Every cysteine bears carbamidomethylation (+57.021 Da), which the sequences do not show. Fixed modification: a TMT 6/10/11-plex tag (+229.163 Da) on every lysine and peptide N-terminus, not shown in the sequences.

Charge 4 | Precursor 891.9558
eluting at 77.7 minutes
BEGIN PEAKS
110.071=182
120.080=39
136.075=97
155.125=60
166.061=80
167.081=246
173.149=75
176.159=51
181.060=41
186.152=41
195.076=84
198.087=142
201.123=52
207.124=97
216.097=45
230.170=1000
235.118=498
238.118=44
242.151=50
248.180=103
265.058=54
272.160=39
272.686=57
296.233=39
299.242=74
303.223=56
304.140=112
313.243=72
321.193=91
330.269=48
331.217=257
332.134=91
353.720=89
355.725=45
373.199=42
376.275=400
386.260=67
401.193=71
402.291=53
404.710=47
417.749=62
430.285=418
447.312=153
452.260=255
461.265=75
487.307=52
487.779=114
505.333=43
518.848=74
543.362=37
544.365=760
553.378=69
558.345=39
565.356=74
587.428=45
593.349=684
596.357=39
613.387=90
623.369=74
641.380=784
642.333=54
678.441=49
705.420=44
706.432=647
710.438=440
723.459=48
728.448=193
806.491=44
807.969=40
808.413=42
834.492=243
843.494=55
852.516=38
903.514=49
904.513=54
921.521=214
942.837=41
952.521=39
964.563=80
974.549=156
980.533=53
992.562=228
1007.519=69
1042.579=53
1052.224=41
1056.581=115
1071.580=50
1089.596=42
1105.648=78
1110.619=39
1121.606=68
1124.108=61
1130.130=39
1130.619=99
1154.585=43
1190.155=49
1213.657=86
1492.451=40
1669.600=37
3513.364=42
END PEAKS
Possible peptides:
1. TVYLQSALSSSTSAEKFPS(ph)PHPS(ph)PAK - 95%
Mods: phosphorylation on S19 and phosphorylation on S23 | Elemental formula: C145[13C]12H251N34[15N]3O52P2 | Calculated monoisotopic mass: 3563.7923 Da | Precursor mass error: +0.5 ppm | Explained intensity: 63% | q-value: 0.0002 | Protein's organism: Homo sapiens | Measured neutral mass: 3563.794 Da | Stretches of unproven order: S9-K16, F17-H21, P22-S23
Peak labels: 230.17 -> cleaved tag | 544.37 -> y3 | 593.35 -> b3 | 706.43 -> b4 | 235.12 -> internal PH | 710.44 -> y5-H3PO4 | 430.29 -> b2 | 376.28 -> y1 | 331.22 -> b1 | 834.49 -> b5 | 992.56 -> b7 | 921.52 -> b6 | 110.07 -> immonium H | 974.55 -> b7-H2O | 447.31 -> y2 | 198.09 -> internal QS-H2O | 1056.58 -> b16++ | 136.08 -> immonium Y | 207.12 -> internal PH-CO | 613.39 -> y4-H3PO4 | 964.56 -> a7 | 1105.65 -> b8 | 565.36 -> a3 | 1121.61 -> b17-NH3++ | 272.69 -> y3++ | 303.22 -> a1 | 265.06 -> internal PS(ph) | 904.51 -> b6-H2O iso1 | 402.29 -> a2 | 487.31 -> internal EK | 201.12 -> internal LS | 242.15 -> internal LQ | 678.44 -> a4 | 903.51 -> b6-H2O | 404.71 -> y5++ | 216.10 -> internal QS | 355.73 -> y5-H3PO4++ | 806.49 -> a5 | 505.33 -> internal KF | 808.41 -> y5 | 272.16 -> internal SAL | 120.08 -> immonium F | 558.35 -> internal AEK

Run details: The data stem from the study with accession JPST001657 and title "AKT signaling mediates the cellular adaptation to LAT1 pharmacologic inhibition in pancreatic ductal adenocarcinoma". Species: Homo sapiens. Cleaved with trypsin. Spectrometer: Q Exactive.